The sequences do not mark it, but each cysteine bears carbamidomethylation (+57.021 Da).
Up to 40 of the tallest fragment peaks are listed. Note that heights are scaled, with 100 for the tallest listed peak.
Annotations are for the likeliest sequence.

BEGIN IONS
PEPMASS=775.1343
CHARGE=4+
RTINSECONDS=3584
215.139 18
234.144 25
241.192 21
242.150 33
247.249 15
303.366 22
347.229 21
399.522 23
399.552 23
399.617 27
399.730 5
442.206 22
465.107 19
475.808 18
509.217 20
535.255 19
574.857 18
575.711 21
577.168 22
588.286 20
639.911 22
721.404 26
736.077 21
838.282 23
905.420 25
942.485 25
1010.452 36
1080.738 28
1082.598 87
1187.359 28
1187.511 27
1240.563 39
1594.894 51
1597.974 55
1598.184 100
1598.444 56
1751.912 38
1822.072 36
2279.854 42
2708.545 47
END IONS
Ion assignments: 234.144 = y2 | 347.229 = y3 | 721.404 = y7 | 442.206 = b5 | 215.139 = y4-NH3++
Rank 1: NAAGQVQSNVVELQCNADEHIVTSSVLSK (confidence 0.60)

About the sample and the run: Taxonomy: Schistosoma mansoni. Dissected worm fragments were sonicated, denatured with RapiGest, reduced, alkylated and trypsin-digested; 700 ng of peptides per run were separated over a 90 min gradient on a Q Exactive HF in positive mode with Top16 DDA. The digesting enzyme was trypsin. Measured on Q Exactive HF.